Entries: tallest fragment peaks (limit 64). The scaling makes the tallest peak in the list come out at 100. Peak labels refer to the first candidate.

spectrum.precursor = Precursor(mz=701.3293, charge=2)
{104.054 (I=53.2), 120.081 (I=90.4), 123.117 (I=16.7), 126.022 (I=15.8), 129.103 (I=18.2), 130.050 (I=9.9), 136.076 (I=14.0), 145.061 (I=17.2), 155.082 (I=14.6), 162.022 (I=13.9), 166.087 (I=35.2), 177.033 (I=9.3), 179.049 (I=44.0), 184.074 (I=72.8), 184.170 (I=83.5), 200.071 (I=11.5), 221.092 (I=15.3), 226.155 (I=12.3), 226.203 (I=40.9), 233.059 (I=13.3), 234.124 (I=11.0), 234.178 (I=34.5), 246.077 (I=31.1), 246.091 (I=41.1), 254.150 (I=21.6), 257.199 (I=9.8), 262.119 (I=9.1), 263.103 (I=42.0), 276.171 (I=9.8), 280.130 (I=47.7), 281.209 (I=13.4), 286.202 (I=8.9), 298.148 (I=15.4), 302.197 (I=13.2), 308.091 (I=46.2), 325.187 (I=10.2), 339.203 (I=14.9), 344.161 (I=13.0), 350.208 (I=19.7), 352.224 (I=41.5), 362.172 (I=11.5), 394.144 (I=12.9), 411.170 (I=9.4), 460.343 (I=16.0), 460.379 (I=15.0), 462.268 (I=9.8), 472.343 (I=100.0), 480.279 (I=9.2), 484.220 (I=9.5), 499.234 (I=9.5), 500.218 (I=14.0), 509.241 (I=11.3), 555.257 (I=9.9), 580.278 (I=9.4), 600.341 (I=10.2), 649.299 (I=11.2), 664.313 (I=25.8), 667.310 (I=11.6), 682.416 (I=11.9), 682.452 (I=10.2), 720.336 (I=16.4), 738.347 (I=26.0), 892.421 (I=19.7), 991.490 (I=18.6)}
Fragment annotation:
imm(F): 120.081
imm(M): 104.054
y2: 280.130
y2-NH3: 263.103
y1: 166.087
b7: 738.347
y6: 664.313
int. PGV: 254.150
b9: 892.421
b10: 991.490
b7-H2O: 720.336
imm(Y): 136.076
int. PTY-H2O: 344.161
y3-NH3: 394.144
b6: 667.310
int. PTY: 362.172
int. PTYF: 509.241
b6-H2O: 649.299
int. APGV: 325.187
int. PGVMN: 499.234
y3: 411.170
b5: 580.278
y2-H2O: 262.119
Proposed peptide: APTYFSAPGVMNF, probability 99%
Calculated mass: 1400.6435 Da
Precursor error: +0.4 ppm
Explained intensity: 36%
Bonds covered: 7 of 12
Protein: Protein CASC3 (Casc3, Q8K3W3)
Species: Mus musculus
Stretches of unproven order: A1-F5, P8-G9

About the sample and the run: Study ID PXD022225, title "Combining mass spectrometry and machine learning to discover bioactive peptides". The sample analysed here came from Mus musculus. Sample details: material: liver; strain: C57BL/KS; genotype: Lepr db/+; health: lean control; time: age 15 weeks. The peptides under study were measured in the absence of a protease digestion step. MS2 fragmentation method: HCD.